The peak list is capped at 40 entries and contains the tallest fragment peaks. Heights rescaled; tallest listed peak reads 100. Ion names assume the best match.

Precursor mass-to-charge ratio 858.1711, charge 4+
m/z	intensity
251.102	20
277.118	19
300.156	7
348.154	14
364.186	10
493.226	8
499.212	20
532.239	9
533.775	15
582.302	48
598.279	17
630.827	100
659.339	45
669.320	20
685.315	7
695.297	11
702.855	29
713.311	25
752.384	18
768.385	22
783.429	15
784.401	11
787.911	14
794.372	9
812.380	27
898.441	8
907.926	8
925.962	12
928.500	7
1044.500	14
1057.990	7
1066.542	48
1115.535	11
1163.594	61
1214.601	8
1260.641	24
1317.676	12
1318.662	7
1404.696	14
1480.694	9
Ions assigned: [(783.429, "y6"), (300.156, "y7^3"), (1066.542, "y9"), (533.775, "y9^2"), (1163.594, "y10"), (582.302, "y10^2"), (1260.641, "y11"), (630.827, "y11^2"), (1317.676, "y12"), (659.339, "y12^2"), (1404.696, "y13"), (702.855, "y13^2"), (752.384, "y14^2"), (787.911, "y15^2"), (925.962, "y17^2"), (251.102, "b2"), (364.186, "b3"), (493.226, "b4"), (713.311, "b6"), (812.380, "b7"), (1480.694, "b14"), (532.239, "b5-18"), (695.297, "b6-18"), (794.372, "b7-18"), (685.315, "a6"), (277.118, "int(FE)"), (348.154, "int(FEA)"), (499.212, "int(PSQAD)"), (598.279, "int(PSQADV)")]
ID: SYIEGYVPSQADVAVFEAVSGPPPADLC[Propionamide]HALR
Match confidence: 0.99
Runners-up: none
Modifications: propionamide on C28; Calculated monoisotopic mass: 3428.6711 Da; Intensity explained: 84%; Observed mass: 3428.655 Da

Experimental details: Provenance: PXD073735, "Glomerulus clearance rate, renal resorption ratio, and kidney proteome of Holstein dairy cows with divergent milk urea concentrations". Taxon: Bos taurus. Conditions of this sample: strain: German Holstein; material: kidney cortex and medulla; medium: total mixed ration, 15% crude protein. Proteins were digested with trypsin. Spectra were acquired on Q Exactive HF.